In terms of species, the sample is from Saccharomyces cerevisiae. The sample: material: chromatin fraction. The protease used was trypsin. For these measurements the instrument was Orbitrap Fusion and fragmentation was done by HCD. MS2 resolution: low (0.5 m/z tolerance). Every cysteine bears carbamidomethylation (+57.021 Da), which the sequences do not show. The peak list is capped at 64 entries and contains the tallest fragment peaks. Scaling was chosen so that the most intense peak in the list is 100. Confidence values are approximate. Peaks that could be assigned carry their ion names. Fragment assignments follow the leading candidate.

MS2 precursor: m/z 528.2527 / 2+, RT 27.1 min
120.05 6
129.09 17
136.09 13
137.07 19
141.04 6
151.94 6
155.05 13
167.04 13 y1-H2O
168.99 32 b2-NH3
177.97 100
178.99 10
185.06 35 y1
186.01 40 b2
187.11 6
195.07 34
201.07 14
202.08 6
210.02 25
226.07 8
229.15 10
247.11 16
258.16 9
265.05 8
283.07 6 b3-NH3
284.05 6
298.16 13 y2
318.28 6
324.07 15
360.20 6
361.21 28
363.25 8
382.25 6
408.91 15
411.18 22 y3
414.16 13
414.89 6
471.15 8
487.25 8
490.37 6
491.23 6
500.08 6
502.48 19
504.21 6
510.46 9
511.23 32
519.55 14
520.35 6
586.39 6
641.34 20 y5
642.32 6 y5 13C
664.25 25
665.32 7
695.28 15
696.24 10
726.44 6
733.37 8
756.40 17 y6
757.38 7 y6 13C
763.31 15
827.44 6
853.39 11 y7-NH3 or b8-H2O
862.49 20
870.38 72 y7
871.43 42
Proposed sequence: GQNDDDLIR(+10)
Match confidence: 0.99
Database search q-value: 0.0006 | Protein: Clathrin heavy chain (CHC1, P22137) | Taxon: Saccharomyces cerevisiae | Observed mass: 1054.491 Da | Order not shown by the fragments: G1-Q2